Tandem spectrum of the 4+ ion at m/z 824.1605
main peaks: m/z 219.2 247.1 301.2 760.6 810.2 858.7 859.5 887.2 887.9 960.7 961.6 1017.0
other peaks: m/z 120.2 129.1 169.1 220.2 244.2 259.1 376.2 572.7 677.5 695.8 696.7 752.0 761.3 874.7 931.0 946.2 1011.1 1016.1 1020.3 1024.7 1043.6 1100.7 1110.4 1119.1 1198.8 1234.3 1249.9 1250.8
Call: VFEEYKDFSTQFGPVECLNTRLFLEGPK
Confidence: 90%
Mods: none
Theoretical neutral mass: 3292.6115 Da
Error: +0.4 ppm
Matched intensity: 68%
Backbone bonds with an ion: 12 of 27
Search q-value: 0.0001
Species: Xenopus laevis
Observed mass: 3292.613 Da
Order not fixed by the main ion series: V1-F2, E4-K6, D7-T10, C17-E25, P27-K28
Fragment ions: y2 244.2, y3 301.2, y12^2 695.8, y13^2 760.6, y14^2 810.2, y15^2 858.7, y16^2 887.2, y17^2 960.7, y18^2 1024.7, y22^2 1249.9, y26^3 1017.0, b2 247.1, b3 376.2, b12^2 761.3, b15^2 887.9, y1-H2O 129.1, y9-NH3 1043.6, a2 219.2, imm. F 120.2

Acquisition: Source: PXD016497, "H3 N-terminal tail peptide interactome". Sample species: Xenopus laevis. Sample conditions: material: egg extract; extract: biotinylated H3.3 N-terminal tail peptide pull-down, streptavidin beads. The peptides come from proteins digested with trypsin. Mass spectrometer: Orbitrap Fusion. Fragmentation method: HCD. Fragment masses are of low resolution, good to about 0.5 m/z.